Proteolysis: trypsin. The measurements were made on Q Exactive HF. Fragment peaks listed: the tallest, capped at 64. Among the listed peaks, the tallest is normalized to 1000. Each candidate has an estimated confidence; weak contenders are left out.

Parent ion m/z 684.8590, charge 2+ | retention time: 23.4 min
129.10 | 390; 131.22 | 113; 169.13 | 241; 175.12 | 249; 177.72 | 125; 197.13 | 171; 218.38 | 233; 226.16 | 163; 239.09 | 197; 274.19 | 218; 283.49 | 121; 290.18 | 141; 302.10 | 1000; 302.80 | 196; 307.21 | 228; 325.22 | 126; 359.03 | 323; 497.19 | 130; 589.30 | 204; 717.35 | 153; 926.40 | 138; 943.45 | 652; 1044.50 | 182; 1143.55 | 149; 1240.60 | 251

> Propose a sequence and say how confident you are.
- KPVTPEQGEEVR (very strong)

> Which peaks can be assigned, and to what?
y8 943.45, y11 1240.60, y1 175.12, internal PV-CO 169.13, b3-H2O 307.21, y2 274.19, y5 589.30, y9 1044.50, internal PV 197.13, b2 226.16, y6 717.35, b3 325.22

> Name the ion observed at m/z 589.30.
At m/z 589.30 the ion is y5, which denotes the last 5 residues (GEEVR), charge 1+.

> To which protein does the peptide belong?
GTP-binding protein Rho1 (ABL_07138, A0A100INM1, Aspergillus niger), residues 137 to 148 (other genes whose proteins hold it: 1).